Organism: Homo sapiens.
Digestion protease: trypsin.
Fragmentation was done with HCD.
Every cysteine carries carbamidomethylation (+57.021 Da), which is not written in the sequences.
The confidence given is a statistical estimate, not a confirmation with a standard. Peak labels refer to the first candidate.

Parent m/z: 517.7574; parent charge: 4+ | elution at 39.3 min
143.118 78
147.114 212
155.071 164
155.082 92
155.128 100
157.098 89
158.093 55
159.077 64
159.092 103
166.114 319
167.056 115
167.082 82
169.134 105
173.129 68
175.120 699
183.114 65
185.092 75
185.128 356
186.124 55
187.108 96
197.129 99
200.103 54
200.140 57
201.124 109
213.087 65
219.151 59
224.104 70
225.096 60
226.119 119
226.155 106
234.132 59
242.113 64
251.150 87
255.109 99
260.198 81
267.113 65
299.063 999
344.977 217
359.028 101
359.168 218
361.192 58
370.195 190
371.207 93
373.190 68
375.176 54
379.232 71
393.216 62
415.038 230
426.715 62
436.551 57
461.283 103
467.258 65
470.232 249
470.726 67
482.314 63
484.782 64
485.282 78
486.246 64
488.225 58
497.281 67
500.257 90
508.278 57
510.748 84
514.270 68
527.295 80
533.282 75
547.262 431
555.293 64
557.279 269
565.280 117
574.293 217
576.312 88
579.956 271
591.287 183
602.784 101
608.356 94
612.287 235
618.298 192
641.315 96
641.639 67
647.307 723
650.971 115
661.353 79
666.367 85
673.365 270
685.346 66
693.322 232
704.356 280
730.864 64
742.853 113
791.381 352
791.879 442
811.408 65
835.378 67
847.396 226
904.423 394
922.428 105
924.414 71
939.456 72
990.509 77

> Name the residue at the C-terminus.
R, arginine.

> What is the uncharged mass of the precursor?
Subtract 1.00728 from the m/z and multiply the result by 4: 2067.000 Da.

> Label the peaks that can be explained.
175.120 [y1] | 166.114 [y2(2+)] | 361.192 [y6(2+)] | 426.715 [y7(2+)] | 939.456 [y8] | 470.232 [y8(2+)] | 547.262 [y10(2+)] | 693.322 [y12(2+)] | 742.853 [y13(2+)] | 791.381 [y14(2+)] | 579.956 [y15(3+)] | 618.298 [y16(3+)] | 647.307 [y17(3+)] | 565.280 [b10(2+)] | 158.093 [y1-NH3] | 500.257 [y4-NH3] | 557.279 [y5-NH3] | 704.356 [y6-NH3] | 835.378 [y7-NH3] | 922.428 [y8-NH3] | 602.784 [y11-H2O(2+)] | 666.367 [b6-NH3] | 224.104 [GPS-H2O internal] | 242.113 [GPS internal] | 359.168 [SDR internal] | 791.879 [y14(2+) isotope]

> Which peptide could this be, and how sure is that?
1) KSDRPVYEGPSMFGGERR (prob. 0.99)

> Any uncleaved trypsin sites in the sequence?
Yes: after K1 and R17 (2 in all).